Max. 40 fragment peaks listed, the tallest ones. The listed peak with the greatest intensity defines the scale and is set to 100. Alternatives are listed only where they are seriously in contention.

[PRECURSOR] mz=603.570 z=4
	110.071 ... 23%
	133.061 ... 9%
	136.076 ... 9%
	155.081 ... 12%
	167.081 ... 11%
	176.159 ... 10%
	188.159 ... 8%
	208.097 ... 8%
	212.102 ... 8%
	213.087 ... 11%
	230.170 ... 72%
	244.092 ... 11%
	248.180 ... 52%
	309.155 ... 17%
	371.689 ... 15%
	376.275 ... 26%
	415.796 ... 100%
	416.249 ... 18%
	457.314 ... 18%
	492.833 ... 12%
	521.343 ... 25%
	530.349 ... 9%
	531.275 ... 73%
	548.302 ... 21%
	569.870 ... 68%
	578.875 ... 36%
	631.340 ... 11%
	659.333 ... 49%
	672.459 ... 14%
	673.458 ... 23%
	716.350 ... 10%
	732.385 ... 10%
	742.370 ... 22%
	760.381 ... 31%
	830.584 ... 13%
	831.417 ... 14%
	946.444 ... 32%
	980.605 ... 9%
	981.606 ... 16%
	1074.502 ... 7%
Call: (tmt)-WDQTADQTPGAT(ph)PK(tmt)K(tmt)
Est. probability: 98%
PTMs: a TMT 6/10/11-plex tag on the N-terminus, phosphorylation on T12, a TMT 6/10/11-plex tag on K14 and a TMT 6/10/11-plex tag on K15
Molecular formula: C95[13C]12H171N23[15N]3O34P
Theoretical neutral mass: 2410.2502 Da
Cleavages seen: 9 of 14
Precursor neutral mass: 2410.251 Da
Order not fixed by the main ion series: T8-T12, P13-K14
Fragment assignments: {"155.081": "PG internal", "230.170": "tag ion", "244.092": "DQ internal", "376.275": "y1", "415.796": "y3²⁺", "416.249": "b1", "457.314": "y4-H3PO4²⁺", "492.833": "y5-H3PO4²⁺", "521.343": "y6-H3PO4²⁺", "531.275": "b2", "569.870": "y7-H3PO4²⁺", "631.340": "a3", "659.333": "b3", "732.385": "a4", "742.370": "b4-H2O", "760.381": "b4", "830.584": "y3", "831.417": "b5", "946.444": "b6", "1074.502": "b7"}

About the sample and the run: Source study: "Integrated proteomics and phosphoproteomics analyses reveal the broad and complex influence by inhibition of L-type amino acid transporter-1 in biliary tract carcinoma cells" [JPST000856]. The sample was taken from Homo sapiens. Conditions of this sample: strain: KKU-213; material: biliary tract cancer cells; extract: IMAC phosphopeptide enrichment. The sample was digested using trypsin. Run on Q Exactive.